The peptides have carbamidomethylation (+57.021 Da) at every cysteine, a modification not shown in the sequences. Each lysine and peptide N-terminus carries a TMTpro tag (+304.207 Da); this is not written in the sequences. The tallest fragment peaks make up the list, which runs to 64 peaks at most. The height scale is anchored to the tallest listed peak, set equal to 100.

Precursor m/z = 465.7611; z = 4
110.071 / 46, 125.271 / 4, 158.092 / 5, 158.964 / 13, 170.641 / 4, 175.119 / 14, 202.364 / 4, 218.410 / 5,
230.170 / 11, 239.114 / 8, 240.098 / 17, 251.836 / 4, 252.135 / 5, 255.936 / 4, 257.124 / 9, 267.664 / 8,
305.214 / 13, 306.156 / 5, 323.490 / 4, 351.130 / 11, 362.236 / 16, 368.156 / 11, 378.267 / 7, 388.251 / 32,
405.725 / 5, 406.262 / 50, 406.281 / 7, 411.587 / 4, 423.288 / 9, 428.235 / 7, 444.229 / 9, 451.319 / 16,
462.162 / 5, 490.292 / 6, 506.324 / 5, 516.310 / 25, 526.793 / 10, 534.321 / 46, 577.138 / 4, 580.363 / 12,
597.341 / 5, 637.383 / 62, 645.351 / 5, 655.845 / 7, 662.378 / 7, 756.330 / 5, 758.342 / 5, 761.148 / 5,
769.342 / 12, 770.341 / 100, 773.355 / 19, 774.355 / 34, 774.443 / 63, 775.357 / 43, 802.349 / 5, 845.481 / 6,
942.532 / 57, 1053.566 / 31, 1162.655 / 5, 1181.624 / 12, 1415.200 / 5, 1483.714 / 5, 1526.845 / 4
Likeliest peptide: TQQQQPAHGEK
Confidence in the match: high
Modifications: only the fixed ones
Precursor error: +0.3 ppm
Observed mass: 1859.015 Da
Ion assignments: 110.07 = H immonium; 257.12 = int QQ; 305.21 = tag ion; 306.16 = int PAH; 378.27 = a1; 406.26 = b1; 451.32 = y1; 506.32 = a2; 516.31 = b2-H2O; 526.79 = y7-H2O²⁺; 534.32 = b2; 580.36 = y2; 637.38 = y3; 645.35 = b3-NH3; 662.38 = b3; 774.44 = y4; 845.48 = y5; 942.53 = y6; 1053.57 = y7-NH3; 1181.62 = y8-NH3

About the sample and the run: The sample material stems from Rattus norvegicus. Sample conditions: material: hippocampus; time: aged (70 weeks old at start); tmt mix: ethanol gavage and water gavage rats; fraction: 21. Digested with trypsin. For these measurements the instrument was Q Exactive HF.